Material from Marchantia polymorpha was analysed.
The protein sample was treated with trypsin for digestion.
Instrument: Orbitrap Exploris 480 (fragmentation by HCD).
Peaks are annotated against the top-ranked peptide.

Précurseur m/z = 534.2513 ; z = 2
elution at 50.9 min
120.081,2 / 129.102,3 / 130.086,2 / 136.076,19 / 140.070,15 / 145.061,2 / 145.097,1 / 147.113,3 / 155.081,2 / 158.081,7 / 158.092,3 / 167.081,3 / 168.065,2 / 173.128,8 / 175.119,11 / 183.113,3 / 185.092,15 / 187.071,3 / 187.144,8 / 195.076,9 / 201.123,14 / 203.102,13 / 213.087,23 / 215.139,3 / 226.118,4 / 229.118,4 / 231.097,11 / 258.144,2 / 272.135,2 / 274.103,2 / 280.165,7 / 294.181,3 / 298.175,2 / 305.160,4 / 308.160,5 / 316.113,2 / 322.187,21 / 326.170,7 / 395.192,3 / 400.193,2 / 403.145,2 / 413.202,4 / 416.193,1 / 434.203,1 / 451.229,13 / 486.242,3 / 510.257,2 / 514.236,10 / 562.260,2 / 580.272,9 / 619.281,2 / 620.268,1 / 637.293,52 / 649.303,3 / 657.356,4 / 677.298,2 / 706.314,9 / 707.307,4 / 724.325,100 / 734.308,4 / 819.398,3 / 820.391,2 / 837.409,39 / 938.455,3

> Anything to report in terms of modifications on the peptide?
No.

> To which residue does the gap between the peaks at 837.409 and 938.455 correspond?
The two peaks differ by 101.046; this matches threonine (T), residue mass 101.048.

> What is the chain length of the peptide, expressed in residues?
The peptide has 9 residues.

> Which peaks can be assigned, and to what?
175.119 → y1
322.187 → y2
451.229 → y3
580.272 → y4
637.293 → y5
724.325 → y6
837.409 → y7
938.455 → y8
231.097 → b2
158.092 → y1-NH3
305.160 → y2-NH3
434.203 → y3-NH3
562.260 → y4-H2O
619.281 → y5-H2O
620.268 → y5-NH3
706.314 → y6-H2O
819.398 → y7-H2O
213.087 → b2-H2O
326.170 → b3-H2O
413.202 → b4-H2O
203.102 → a2
145.061 → internal SG
173.128 → internal LS-CO
183.113 → internal LS-H2O
187.071 → internal GE
187.144 → internal TL-CO
201.123 → internal LS
215.139 → internal TL
258.144 → internal LSG
274.103 → internal SGE
316.113 → internal GEE
403.145 → internal SGEE
120.081 → imm F

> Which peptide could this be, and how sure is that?
ETLSGEEFR (almost certain)
Further peaks fit a co-eluting peptide: RDQNYPGAIAIHHPNVAEK, charge 4, m/z 533.28; its peaks: y1 147.113, b2 272.135, b3 400.193, b4 514.236, y6 657.356, b5 677.298